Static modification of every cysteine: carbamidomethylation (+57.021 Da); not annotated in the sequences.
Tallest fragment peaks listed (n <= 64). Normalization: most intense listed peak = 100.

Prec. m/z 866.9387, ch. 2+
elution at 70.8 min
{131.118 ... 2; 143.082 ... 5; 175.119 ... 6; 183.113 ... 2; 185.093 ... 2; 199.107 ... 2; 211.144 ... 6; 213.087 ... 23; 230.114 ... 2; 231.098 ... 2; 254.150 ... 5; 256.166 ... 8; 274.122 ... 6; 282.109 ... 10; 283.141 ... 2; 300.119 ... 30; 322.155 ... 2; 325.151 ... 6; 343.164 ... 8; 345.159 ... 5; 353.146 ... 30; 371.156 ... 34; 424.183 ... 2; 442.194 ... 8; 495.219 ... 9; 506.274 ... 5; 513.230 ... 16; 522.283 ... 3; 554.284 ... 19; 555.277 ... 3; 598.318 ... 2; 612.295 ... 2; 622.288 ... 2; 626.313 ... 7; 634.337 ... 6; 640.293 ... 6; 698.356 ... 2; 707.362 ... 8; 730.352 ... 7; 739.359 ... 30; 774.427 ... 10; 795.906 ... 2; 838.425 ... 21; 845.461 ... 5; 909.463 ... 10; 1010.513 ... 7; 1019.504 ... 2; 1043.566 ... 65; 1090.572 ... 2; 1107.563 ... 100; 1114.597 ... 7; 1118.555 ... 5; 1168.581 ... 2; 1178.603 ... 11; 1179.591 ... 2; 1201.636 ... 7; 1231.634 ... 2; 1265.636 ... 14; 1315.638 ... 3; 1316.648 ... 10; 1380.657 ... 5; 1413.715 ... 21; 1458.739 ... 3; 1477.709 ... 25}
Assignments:
b2	143.082
y1	175.119
int PD-CO	185.093
int PT	199.107
int IP	211.144
int PD	213.087
int TAG	230.114
b3	256.166
int PDS-H2O	282.109
int PDS	300.119
y2	322.155
int PDSA	371.156
y4	506.274
y10-CH4SO++	522.283
y10++	554.284
b6	555.277
a7	598.318
b7	626.313
y5	634.337
y14-CH4SO++	707.362
y14-H2O++	730.352
y14++	739.359
y7-CH4SO	774.427
y15++	795.906
y7	838.425
y8-CH4SO	845.461
y8	909.463
y9	1010.513
y10-CH4SO	1043.566
y10	1107.563
y11-CH4SO	1114.597
y11	1178.603
y12-CH4SO	1201.636
y12	1265.636
y13	1380.657
y14-CH4SO	1413.715
y14	1477.709
Call: AAIPDSAPTAGFQALM[+15.9949]R, probability 99%
Modifications: oxidation on M16 | Chemical formula: C75H121N21O24S | Calculated mass: 1731.8614 Da | Matched intensity: 78% | Bond coverage: 13 of 16 | Source protein: Aminopyrimidine aminohydrolase (Pden_3673, A1B896) | Position in protein: 103-119 | Stretches of unproven order: G11-F12, A14-L15

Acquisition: Material from Paracoccus denitrificans PD1222 was analysed. Sample conditions: strain: PD1222; material: cells; time: mid-exponential phase; extract: SDS lysate, tryptic peptides (SP3). Digestion enzyme: trypsin. Analysis was carried out on Q Exactive.